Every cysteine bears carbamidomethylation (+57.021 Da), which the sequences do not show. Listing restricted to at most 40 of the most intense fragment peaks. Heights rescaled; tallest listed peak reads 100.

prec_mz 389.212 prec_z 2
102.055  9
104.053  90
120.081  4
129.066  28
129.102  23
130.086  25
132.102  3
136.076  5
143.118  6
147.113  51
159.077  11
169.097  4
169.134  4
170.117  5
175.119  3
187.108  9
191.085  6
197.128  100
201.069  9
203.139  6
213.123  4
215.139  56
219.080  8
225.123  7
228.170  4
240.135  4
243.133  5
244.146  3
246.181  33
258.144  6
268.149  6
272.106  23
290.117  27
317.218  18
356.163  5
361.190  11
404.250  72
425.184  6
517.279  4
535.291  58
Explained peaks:
147.113 y1 +K
246.181 y2 +V
317.218 y3 +A
404.250 y4 +S
535.291 y5 +M
268.149 y5++
243.133 b2 +EI
129.102 y1-H2O
130.086 y1-NH3
228.170 y2-H2O
517.279 y5-H2O
225.123 b2-H2O
356.163 b3-H2O
102.055 a1
215.139 a2
159.077 int SA
191.085 int MS-CO
201.069 int MS-H2O
219.080 int MS
240.135 int SAV-H2O
258.144 int SAV
272.106 int MSA-H2O
290.117 int MSA
104.053 immonium M
Possible sequences:
#1 EIMSAVK (confidence 99%)
Calculated monoisotopic mass: 776.4102 Da
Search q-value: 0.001
Observed mass: 776.409 Da
Order not fixed by the main ion series: E1-I2

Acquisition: Digestion enzyme: trypsin. These are HCD spectra acquired on Q Exactive HF.